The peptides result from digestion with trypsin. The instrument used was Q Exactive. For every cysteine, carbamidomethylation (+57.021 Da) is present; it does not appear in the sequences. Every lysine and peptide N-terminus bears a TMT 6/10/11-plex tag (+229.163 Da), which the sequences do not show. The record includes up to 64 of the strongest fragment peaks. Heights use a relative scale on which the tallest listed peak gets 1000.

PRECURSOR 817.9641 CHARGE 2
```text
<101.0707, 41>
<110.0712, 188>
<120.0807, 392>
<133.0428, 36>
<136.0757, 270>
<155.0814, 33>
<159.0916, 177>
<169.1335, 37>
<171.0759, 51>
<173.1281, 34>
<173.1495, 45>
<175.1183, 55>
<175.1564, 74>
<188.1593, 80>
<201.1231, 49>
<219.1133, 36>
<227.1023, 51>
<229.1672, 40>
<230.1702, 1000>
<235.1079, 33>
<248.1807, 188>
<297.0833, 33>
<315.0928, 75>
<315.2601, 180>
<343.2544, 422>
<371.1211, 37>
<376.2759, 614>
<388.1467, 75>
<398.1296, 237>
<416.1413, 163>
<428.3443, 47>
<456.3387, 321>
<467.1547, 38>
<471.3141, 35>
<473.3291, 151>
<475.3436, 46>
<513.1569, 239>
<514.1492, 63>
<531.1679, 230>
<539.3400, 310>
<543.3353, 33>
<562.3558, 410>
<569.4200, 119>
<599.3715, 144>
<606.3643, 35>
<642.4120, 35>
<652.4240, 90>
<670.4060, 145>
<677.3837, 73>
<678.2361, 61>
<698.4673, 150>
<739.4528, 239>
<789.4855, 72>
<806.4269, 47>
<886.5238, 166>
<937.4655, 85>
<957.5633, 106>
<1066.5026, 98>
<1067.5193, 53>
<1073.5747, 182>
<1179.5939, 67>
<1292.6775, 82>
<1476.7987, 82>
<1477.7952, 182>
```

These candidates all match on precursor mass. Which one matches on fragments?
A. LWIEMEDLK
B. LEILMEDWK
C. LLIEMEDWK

Answer: C

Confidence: 0.99
Annotation:
- imm W, 159.0916
- intact tag, 230.1702
- a1, 315.2601
- b1, 343.2544
- y1, 376.2759
- a2, 428.3443
- b2, 456.3387
- y2, 562.3558
- b3, 569.4200
- y3, 677.3837
- b4, 698.4673
- y4, 806.4269
- y5, 937.4655
- y6, 1066.5026
- b7, 1073.5747
- y7, 1179.5939
- y8, 1292.6775